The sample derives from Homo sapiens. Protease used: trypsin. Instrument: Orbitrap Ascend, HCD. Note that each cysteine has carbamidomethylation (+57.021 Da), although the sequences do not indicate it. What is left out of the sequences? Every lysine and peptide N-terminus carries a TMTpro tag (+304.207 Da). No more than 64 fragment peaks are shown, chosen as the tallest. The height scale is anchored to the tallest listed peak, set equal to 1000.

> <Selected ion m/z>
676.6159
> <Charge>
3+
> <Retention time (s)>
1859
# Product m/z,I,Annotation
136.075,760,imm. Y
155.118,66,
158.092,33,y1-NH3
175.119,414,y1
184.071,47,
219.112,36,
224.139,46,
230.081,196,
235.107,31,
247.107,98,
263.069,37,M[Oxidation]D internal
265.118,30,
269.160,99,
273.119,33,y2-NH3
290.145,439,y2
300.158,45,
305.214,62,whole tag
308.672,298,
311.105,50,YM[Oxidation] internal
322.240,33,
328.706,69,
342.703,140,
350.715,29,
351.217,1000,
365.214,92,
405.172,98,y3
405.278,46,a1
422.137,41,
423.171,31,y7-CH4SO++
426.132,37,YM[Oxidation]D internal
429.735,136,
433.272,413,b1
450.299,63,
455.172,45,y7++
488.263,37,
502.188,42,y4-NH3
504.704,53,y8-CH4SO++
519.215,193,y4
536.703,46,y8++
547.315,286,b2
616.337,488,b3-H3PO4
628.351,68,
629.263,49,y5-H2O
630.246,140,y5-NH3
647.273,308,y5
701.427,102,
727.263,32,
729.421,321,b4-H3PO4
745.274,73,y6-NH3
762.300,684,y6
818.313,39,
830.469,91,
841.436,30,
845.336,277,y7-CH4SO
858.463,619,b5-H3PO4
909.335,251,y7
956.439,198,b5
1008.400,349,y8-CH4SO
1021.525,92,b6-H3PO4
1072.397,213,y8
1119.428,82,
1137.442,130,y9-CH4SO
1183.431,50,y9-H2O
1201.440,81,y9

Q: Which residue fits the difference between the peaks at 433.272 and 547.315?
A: The step is 114.043; asparagine (N) has residue mass 114.043 and matches it.

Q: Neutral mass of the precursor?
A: Applying (m/z − 1.00728) × 3 yields 2026.826 Da.

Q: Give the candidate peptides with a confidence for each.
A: QNS[Phospho]LEYM[Oxidation]DQNDDR
Conf.: very high

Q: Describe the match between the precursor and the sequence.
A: The expected m/z is 676.6161, making the error -0.3 ppm.

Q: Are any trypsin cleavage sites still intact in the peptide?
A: It has none.

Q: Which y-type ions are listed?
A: y1, y2, y3, y4, y5, y6, y7, y8 and y9.

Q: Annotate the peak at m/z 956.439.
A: The signal at m/z 956.439 is annotated b5: the first 5 residues (QNSLE), charge 1+.